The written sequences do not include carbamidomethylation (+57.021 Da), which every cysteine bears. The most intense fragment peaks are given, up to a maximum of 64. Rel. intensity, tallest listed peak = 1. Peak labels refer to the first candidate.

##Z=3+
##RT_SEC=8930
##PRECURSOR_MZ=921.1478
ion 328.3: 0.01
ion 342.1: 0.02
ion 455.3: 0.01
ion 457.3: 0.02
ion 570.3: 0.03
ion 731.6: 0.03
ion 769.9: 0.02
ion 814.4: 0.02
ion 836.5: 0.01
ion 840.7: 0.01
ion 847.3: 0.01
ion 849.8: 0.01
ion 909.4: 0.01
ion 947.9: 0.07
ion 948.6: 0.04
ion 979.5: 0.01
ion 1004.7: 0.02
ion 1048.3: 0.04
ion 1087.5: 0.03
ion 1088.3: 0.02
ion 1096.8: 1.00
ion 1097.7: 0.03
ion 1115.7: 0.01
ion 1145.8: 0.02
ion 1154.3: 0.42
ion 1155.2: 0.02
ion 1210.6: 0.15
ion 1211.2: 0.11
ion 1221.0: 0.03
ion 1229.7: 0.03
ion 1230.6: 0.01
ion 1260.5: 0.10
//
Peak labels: 1096.8 (y20(2+)), 1154.3 (y21(2+)), 1210.6 (y22(2+)), 1260.5 (y23(2+)), 947.9 (y17(2+)), 1048.3 (y19(2+)), 731.6 (y20(3+)), 570.3 (b5), 342.1 (b3)
Best hit: LEVLDPSLPIDLIIDYAHTADGMNK(+8)
Confidence in the match: 90%
Modifications: a heavy SILAC label on K25
Calculated monoisotopic mass: 2760.4135 Da
Share of listed intensity explained: 79%
Bond coverage: 6 of 24
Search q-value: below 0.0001
Source protein: UDP-N-acetylmuramoyl-L-alanyl-D-glutamate--L-lysine ligase (murE, P65479)

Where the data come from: Organism: Staphylococcus aureus subsp. aureus str. Newman. The protease used was trypsin. How were the ions fragmented? By CID. Fragments were measured at unit resolution, so match them within 0.5 m/z.